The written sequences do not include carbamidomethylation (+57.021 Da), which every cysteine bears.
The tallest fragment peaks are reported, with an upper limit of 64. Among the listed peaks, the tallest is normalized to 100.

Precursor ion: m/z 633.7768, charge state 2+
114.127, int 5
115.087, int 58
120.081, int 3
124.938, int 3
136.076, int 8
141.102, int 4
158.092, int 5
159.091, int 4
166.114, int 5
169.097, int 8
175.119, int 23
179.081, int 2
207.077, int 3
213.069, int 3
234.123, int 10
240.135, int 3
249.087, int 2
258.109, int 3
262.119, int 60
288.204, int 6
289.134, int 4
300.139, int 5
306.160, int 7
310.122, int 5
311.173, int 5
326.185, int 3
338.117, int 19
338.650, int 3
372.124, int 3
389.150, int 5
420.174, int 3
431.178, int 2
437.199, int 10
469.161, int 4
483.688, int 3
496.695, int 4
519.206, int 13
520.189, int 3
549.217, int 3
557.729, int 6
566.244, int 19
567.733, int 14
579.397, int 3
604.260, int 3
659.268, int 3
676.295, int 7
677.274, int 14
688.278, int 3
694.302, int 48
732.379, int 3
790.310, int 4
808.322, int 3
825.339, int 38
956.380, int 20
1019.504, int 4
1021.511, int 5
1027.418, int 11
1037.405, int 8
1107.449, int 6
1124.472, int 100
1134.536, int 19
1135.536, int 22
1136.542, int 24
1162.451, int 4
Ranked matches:
* [Dimethyl]-NPAMMQEMMR, 90%
Formula: C50H87N15O15S4; Calculated mass: 1265.5389 Da; Mass error: +0.1 ppm; Observed mass: 1265.539 Da
Assigned peaks: 115.087 = a1 | 141.102 = internal PA-CO | 158.092 = y1-NH3 | 169.097 = internal PA | 175.119 = y1 | 240.135 = b2 | 258.109 = internal QE | 289.134 = y2-NH3 | 300.139 = internal PAM | 306.160 = y2 | 311.173 = b3 | 338.650 = y5-H2O(2+) | 389.150 = internal MQE | 420.174 = y3-NH3 | 431.178 = internal PAMM | 437.199 = y3 | 520.189 = internal MMQE | 549.217 = y4-NH3 | 566.244 = y4 | 676.295 = y5-H2O | 677.274 = y5-NH3 | 688.278 = internal PAMMQE | 694.302 = y5 | 808.322 = y6-NH3 | 825.339 = y6 | 956.380 = y7 | 1027.418 = y8 | 1107.449 = y9-NH3 | 1124.472 = y9

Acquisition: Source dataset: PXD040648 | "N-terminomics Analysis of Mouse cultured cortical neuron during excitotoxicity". Biological source: Mus musculus. Experimental condition: strain: C57BL/6; material: primary cortical neurons (embryonic, 7 days in vitro); medium: neurobasal medium with B27; extract: N-terminal peptide enrichment (TAILS); fraction: fraction 2. Enzyme used for proteolysis: trypsin. Fragmentation by HCD; spectra measured on LTQ Orbitrap.